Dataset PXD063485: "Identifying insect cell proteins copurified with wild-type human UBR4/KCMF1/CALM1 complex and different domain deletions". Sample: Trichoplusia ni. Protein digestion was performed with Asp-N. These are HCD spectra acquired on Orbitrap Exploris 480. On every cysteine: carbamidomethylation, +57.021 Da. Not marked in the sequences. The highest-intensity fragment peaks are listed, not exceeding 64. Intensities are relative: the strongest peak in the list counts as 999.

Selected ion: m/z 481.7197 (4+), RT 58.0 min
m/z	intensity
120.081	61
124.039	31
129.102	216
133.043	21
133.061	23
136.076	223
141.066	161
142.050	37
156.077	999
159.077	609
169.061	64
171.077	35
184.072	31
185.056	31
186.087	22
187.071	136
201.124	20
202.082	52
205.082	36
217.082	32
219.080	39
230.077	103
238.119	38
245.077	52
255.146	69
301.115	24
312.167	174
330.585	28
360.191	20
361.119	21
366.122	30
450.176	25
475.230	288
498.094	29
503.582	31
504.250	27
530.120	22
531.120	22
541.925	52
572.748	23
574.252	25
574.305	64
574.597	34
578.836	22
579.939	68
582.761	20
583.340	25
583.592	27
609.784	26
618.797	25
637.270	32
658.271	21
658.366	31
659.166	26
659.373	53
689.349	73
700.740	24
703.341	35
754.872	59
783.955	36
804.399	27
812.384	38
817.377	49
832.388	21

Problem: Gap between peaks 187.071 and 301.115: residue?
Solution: They sit 114.044 apart, and that matches asparagine (N) (residue mass 114.043).

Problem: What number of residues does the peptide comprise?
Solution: 16 amino acid residues.

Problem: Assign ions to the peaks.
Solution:
y1	156.077
y2	255.146
y3	312.167
y4	475.230
y4++	238.119
y6	703.341
y7	832.388
y11++	689.349
y12++	754.872
y12+++	503.582
y13++	812.384
y13+++	541.925
y14+++	579.939
b2	187.071
b3	301.115
b2-H2O	169.061
a2	159.077
AN internal	186.087
ND-CO internal	202.082
ND internal	230.077
NDM internal	361.119
imm(F)	120.081
imm(Y)	136.076

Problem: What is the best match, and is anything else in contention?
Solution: DANDMFRKNEEVYGVH [99%]

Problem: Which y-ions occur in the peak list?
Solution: y1, y2, y3, y4, y6, y7, y11, y12, y13 and y14.

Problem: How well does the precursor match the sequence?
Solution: The error is -4.4 ppm, given a calculated m/z of 481.7218.

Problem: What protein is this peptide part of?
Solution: Ataxin-2-like protein (LOC113495904, A0A7E5VQT9), residues 178 to 193.